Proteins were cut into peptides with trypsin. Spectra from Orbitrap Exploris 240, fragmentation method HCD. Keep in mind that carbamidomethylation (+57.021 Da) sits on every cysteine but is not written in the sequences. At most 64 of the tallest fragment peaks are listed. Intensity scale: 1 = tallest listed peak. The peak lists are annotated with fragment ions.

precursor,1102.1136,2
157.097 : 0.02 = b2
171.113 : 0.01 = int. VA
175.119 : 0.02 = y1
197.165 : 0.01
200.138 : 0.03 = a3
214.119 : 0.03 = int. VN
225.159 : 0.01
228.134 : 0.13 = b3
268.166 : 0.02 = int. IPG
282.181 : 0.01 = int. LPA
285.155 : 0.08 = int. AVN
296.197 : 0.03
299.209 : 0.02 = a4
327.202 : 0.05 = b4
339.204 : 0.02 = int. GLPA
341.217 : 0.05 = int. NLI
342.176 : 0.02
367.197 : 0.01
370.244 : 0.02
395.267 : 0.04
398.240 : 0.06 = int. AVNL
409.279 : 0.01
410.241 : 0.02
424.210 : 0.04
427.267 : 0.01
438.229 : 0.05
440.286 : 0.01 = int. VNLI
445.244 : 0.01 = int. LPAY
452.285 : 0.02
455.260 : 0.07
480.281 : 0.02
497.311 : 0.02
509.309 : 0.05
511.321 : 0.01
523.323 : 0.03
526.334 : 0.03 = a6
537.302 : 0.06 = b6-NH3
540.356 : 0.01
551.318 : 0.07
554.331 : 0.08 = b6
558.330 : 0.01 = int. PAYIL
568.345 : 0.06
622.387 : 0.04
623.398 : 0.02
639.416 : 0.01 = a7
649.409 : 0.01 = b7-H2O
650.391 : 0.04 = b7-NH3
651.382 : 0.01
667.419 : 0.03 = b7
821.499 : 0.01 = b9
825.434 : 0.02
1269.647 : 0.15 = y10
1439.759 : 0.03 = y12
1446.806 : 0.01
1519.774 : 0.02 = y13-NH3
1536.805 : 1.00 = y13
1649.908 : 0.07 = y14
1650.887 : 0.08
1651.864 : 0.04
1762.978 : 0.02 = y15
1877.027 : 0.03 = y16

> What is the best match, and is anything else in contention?
#1 GVAVNLIPGLPAYILFMCVR | confident, 99%